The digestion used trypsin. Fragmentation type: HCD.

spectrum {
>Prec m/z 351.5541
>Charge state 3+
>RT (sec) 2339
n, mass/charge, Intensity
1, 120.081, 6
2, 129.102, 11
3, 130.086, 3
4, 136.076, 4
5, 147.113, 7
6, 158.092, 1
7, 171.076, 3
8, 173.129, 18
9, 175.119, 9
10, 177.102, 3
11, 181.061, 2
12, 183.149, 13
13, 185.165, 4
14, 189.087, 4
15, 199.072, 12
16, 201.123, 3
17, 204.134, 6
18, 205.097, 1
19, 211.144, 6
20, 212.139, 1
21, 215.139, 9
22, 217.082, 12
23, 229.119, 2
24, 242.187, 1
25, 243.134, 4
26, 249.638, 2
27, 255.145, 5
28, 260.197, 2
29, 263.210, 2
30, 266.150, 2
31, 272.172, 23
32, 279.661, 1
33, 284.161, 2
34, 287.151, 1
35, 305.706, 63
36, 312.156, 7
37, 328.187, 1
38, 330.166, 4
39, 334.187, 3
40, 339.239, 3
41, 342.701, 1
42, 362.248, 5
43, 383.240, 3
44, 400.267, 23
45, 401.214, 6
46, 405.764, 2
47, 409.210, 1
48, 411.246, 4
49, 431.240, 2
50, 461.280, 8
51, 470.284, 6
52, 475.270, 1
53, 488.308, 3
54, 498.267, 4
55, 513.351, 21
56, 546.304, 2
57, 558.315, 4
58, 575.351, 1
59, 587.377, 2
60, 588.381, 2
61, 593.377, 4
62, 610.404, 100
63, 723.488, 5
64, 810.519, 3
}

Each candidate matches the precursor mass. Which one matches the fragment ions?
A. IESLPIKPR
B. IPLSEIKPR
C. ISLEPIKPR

A, IESLPIKPR. Ion matches (b and y): 13 for A, 6 for B and 8 for C.

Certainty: 0.99
Ions assigned: y1-NH3 158.092 | internal SL-CO 173.129 | y1 175.119 | internal LP-CO 183.149 | internal ES-CO 189.087 | internal ES-H2O 199.072 | internal SL 201.123 | internal LP 211.144 | a2 215.139 | internal ES 217.082 | internal IK 242.187 | b2 243.134 | y2-NH3 255.145 | y2 272.172 | y5++ 305.706 | b3-H2O 312.156 | b3 330.166 | internal PIK 339.239 | y6++ 362.248 | y3-NH3 383.240 | y3 400.267 | y7++ 405.764 | y8-H2O++ 461.280 | y8++ 470.284 | y4 513.351 | y5-NH3 593.377 | y5 610.404 | y6 723.488 | y7 810.519